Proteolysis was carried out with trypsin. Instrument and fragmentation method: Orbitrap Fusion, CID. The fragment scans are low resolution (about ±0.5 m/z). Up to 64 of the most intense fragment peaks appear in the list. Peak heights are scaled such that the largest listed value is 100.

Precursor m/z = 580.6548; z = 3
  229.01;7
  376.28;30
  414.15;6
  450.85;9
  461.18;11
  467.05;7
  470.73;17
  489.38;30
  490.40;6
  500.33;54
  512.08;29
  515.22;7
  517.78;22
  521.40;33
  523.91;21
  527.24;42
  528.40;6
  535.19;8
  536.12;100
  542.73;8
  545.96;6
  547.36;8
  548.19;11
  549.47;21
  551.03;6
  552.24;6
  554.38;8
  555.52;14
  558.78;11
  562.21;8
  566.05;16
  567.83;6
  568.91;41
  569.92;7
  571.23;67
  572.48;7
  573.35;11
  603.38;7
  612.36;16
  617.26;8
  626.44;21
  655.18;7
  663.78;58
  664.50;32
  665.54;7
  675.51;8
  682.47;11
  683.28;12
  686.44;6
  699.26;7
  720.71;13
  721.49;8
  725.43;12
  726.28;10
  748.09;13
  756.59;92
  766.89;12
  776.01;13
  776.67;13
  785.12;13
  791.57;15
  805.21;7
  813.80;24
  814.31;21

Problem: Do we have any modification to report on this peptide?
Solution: Yes, specifically a TMT 6/10/11-plex tag on K12.

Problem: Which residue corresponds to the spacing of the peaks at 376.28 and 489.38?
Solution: Gap: 113.10 | Match: leucine or isoleucine (L/I) | Residue mass: 113.08

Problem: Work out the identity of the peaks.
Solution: 376.28: y1+ | 489.38: y2+ | 675.51: y3+ | 470.73: y5++ | 521.40: y6++ | 571.23: y7++ | 663.78: y8++ | 756.59: y10++ | 813.80: y11++ | 229.01: b2+ | 414.15: b4+ | 699.26: b6+ | 626.44: b10++ | 683.28: b11++ | 490.40: y2+ isotope

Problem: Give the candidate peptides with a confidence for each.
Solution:
1) IDGQWVTHQWLK[TMT6plex], secure, 99%

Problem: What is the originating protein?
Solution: 2,3,4,5-tetrahydropyridine-2,6-dicarboxylate N-succinyltransferase (dapD, Q8X8Y7), residues 49 to 60.

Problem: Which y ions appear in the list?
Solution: y1, y2, y3, y5, y6, y7, y8, y10 and y11.

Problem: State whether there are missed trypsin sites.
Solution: The peptide contains none.

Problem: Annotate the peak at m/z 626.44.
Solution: The ion observed at m/z 626.44 is b10++. It represents the first 10 residues (IDGQWVTHQW), charge 2+.